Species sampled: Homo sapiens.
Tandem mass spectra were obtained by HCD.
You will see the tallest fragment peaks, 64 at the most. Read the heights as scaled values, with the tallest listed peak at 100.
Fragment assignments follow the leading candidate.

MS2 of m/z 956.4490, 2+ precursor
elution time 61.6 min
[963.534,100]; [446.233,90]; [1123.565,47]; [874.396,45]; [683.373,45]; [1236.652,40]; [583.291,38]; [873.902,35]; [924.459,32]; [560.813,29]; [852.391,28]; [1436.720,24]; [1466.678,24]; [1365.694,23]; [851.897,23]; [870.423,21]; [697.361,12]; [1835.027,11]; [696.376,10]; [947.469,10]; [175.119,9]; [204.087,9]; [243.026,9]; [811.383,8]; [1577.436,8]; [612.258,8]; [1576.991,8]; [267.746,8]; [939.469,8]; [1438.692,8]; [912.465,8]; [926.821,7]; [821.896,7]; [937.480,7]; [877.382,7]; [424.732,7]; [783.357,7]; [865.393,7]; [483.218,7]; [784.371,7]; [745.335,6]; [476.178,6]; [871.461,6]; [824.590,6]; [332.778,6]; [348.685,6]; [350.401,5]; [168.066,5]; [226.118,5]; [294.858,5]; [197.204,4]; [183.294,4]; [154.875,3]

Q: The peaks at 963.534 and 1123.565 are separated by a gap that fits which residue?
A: Gap of 160.031 observed, consistent with residue mass 160.031 for cysteine (C) with carbamidomethylation.

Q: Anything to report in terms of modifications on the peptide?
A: Yes. Reportable: oxidation on M5 and carbamidomethylation on C9.

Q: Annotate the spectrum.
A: y1 (175.119); y4 (446.233); y5 (583.291); y6 (696.376); y9 (963.534); y10 (1123.565); y11 (1236.652); y12 (1365.694); y13 (1436.720); y16++ (870.423); b5 (476.178); b14 (1466.678); b6-CH4SO (483.218); b7-CH4SO (612.258); p-CH4SO++ (924.459)

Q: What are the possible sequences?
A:
#1 GDVGM[+15.9949]AELC[+57.0215]PGLLHPSSR (0.90)

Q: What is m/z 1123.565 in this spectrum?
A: The peak at m/z 1123.565 is the ion y10, which here means the last 10 residues (CPGLLHPSSR), charge 1+.

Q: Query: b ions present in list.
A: b5 and b14.

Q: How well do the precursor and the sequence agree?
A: Compared with the calculated m/z (956.4562), the error amounts to -7.5 ppm.

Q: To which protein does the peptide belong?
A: Ribonuclease inhibitor (RNH1, P13489), residues 240 to 257.